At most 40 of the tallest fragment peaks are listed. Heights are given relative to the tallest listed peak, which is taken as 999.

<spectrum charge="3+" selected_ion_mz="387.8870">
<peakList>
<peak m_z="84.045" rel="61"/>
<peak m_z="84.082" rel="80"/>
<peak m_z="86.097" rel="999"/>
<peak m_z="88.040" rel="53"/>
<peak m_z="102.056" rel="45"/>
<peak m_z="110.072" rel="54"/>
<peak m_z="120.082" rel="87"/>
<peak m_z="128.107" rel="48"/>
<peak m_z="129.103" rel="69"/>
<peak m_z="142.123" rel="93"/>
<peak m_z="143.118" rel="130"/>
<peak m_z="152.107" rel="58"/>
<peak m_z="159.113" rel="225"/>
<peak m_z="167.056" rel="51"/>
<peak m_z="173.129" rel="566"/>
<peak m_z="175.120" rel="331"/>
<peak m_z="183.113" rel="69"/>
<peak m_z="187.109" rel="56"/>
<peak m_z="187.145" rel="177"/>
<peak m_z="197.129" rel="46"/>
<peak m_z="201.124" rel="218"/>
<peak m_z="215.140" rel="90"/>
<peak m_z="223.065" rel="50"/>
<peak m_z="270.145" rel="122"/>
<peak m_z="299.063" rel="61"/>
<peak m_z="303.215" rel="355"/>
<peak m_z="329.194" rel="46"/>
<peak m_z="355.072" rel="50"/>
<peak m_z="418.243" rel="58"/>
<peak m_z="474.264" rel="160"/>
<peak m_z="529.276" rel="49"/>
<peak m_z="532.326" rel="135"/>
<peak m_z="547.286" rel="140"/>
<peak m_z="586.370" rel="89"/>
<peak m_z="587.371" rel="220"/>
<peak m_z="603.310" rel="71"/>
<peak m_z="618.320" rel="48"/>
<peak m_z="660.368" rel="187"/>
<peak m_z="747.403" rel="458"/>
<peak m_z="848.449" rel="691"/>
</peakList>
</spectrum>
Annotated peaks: y_1 175.120, y_2 303.215, y_3 418.243, y_4 547.286, y_5 660.368, y_6 747.403, y_7 848.449, y_8 2+ 474.264, b_2 215.140, y_4-H2O 529.276, b_2-H2O 197.129, a_2 187.145, internal TV-CO 173.129, internal TV-H2O 183.113, internal TV 201.124, imm(E-H2O) 84.045, imm(K-NH3) 84.082, imm(L/I) 86.097, imm(D) 88.040, imm(E) 102.056
Match: LTVTSLEDKR, 0.99
Modified residues: none; Formula: C49H88N14O18; Error: -0.8 ppm; Bond coverage: 8 of 9

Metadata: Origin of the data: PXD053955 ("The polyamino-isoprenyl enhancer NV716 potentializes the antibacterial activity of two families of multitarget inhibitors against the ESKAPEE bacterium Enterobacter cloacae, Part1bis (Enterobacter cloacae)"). Sample from Enterobacter cloacae. Sample conditions: strain: ATCC 23355; material: cell lysate; extract: streptavidin enrichment of click-labelled proteins. Digestion of the proteins employed trypsin. MS instrument: Q Exactive Plus. The peak lists were processed by MaxQuant, which moves fragments of known charge to their 1+ m/z.